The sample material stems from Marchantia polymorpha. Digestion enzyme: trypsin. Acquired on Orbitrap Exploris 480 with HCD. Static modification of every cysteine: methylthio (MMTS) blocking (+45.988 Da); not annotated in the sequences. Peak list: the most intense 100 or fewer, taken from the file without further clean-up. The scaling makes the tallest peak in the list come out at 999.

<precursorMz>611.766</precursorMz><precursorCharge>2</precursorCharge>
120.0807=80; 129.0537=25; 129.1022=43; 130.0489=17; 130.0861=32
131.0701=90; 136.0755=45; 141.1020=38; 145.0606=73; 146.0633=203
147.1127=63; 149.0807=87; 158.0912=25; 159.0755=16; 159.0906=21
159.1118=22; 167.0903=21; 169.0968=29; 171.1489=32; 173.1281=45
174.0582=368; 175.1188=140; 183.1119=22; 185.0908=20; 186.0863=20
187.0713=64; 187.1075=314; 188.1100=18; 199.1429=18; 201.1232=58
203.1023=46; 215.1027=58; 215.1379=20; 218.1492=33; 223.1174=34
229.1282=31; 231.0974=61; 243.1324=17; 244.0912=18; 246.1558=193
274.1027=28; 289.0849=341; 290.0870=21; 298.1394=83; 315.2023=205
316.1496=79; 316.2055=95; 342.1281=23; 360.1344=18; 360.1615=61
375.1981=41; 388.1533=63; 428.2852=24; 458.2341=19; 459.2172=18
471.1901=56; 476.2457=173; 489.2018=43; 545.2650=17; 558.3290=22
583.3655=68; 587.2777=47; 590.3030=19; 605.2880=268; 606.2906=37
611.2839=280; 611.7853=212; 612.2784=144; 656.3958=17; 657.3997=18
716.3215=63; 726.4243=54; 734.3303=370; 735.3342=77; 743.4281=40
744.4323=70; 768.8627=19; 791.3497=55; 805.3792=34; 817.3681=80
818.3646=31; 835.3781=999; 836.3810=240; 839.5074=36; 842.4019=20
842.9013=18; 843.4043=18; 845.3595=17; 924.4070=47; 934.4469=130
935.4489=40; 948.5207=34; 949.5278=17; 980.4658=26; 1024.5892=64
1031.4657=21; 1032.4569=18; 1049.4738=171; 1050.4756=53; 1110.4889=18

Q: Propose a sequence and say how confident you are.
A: [Acetyl]-MDVTEETEAR
Probability correct: 0.99

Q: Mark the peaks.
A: 146.0633 (a1) | 158.0912 (y1-17) | 173.1281 (internal VT-28) | 174.0582 (b1) | 175.1188 (y1) | 183.1119 (internal VT-18) | 187.1075 (internal DV-28) | 188.1100 (internal DV-28 isotope) | 201.1232 (internal VT) | 203.1023 (internal TE-28) | 215.1027 (internal DV) | 229.1282 (y2-17) | 231.0974 (internal TE) | 246.1558 (y2) | 289.0849 (b2) | 290.0870 (b2 isotope) | 298.1394 (internal DVT-18) | 316.1496 (internal DVT) | 360.1615 (a3) | 375.1981 (y3) | 388.1533 (b3) | 458.2341 (y4-18) | 459.2172 (y4-17) | 471.1901 (b4-18) | 476.2457 (y4) | 489.2018 (b4) | 587.2777 (y5-18) | 605.2880 (y5) | 606.2906 (y5 isotope) | 716.3215 (y6-18) | 734.3303 (y6) | 735.3342 (y6 isotope) | 817.3681 (y7-18) | 818.3646 (y7-18 isotope) | 835.3781 (y7) | 836.3810 (y7 isotope) | 934.4469 (y8) | 935.4489 (y8 isotope) | 1031.4657 (y9-18) | 1049.4738 (y9) | 1050.4756 (y9 isotope)

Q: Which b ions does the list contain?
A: b1, b2, b3 and b4.

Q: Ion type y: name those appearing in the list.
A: y1, y2, y3, y4, y5, y6, y7, y8 and y9.